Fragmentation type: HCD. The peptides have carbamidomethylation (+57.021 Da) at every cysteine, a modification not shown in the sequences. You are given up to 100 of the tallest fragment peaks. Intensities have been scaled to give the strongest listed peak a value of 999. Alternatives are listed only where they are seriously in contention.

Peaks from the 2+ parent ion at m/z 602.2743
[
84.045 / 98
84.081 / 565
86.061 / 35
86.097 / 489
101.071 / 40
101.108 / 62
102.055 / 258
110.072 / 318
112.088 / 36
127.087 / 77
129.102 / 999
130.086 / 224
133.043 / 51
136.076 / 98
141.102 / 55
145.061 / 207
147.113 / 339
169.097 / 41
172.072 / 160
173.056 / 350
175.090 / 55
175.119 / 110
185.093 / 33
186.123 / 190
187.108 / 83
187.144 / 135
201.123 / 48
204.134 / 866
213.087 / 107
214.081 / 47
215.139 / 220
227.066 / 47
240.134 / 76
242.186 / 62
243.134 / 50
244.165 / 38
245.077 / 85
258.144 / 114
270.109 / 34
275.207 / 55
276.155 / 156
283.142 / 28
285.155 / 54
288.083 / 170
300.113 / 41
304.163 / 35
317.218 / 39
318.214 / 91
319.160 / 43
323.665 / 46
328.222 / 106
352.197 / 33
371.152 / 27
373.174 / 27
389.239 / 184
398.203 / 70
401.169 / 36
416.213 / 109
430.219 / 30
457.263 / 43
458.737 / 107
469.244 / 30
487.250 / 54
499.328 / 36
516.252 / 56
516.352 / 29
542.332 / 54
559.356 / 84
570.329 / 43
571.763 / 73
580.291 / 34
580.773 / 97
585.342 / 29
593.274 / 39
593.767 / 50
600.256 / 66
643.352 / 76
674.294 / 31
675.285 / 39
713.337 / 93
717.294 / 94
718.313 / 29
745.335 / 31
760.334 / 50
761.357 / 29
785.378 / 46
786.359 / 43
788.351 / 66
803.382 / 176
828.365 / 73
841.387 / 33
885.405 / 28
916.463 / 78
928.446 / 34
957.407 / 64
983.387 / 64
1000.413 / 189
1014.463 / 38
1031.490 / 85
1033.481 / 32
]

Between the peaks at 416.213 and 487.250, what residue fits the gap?
Gap 71.037: alanine (A), residue mass 71.037.

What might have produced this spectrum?
(carb)-EDLCRAPDGK [0.99]

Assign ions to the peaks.
84.045: immonium E-H2O
84.081: immonium K-NH3
86.097: immonium L/I
101.108: immonium K
102.055: immonium E
112.088: immonium R-NH3
129.102: y1-H2O
130.086: y1-NH3
133.043: immonium C(cam)
145.061: a1
147.113: y1
173.056: b1
186.123: y2-H2O
187.108: y2-NH3
204.134: y2
270.109: int PDG
288.083: b2
319.160: y3
373.174: a3
398.203: y4-H2O
401.169: b3
416.213: y4
458.737: y8^2
469.244: y5-H2O
487.250: y5
516.252: y9^2
593.274: precursor-H2O^2
593.767: precursor-NH3^2
643.352: y6
717.294: b5
785.378: y7-H2O
786.359: y7-NH3
803.382: y7
916.463: y8
983.387: b8-NH3
1000.413: b8
1014.463: y9-NH3
1031.490: y9

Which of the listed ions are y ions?
y1, y2, y3, y4, y5, y6, y7, y8 and y9.